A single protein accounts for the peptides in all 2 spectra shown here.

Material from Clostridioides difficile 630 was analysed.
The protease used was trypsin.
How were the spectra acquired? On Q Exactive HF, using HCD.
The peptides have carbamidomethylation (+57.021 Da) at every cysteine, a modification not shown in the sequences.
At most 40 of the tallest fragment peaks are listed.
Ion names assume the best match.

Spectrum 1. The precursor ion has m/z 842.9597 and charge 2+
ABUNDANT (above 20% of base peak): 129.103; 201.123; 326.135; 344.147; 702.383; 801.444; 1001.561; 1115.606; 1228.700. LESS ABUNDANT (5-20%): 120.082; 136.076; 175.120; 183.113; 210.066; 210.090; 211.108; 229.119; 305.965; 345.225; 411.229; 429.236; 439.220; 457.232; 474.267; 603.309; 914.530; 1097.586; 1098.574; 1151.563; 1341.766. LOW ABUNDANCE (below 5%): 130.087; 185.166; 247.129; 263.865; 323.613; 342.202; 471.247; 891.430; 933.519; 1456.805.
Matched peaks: 1115.606 is y10, 801.444 is y7, 1228.700 is y11, 344.147 is b3, 1001.561 is y9, 326.135 is b3-H2O, 201.123 is a2, 702.383 is y6, 229.119 is b2, 457.232 is b4, 429.236 is a4, 439.220 is b4-H2O, 914.530 is y8, 1098.574 is y10-NH3, 603.309 is y5, 345.225 is y3, 175.120 is y1, 474.267 is y4, 211.108 is b2-H2O, 1341.766 is y12, 1097.586 is y10-H2O, 342.202 is int DLI, 1456.805 is y13
Hits:
- EVDLINSIVVEEGLR (prob. 99%)

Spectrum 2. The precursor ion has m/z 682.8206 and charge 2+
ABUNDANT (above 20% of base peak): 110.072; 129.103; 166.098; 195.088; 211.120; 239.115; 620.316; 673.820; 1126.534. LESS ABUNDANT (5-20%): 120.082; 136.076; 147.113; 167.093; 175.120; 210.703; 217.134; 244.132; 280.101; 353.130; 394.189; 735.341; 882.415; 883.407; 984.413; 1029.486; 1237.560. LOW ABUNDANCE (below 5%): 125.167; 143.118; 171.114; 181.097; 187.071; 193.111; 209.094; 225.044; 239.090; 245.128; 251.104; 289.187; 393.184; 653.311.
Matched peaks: 1126.534 is y9, 110.072 is H immonium, 239.115 is b2, 620.316 is y5, 673.820 is parent-H2O++, 211.120 is a2, 1029.486 is y8, 882.415 is y7, 136.076 is Y immonium, 244.132 is y2, 735.341 is y6, 120.082 is F immonium, 217.134 is int PF-CO, 245.128 is int PF
Hits:
- HTPFFDGYRPQ (prob. 99%)

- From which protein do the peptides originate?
  Elongation factor Tu (tuf1, Q18CE4).

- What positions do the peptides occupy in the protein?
  HTPFFDGYRPQ (323-333), EVDLINSIVVEEGLR (363-377).

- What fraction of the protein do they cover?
  26 of 397 residues, which is 7%.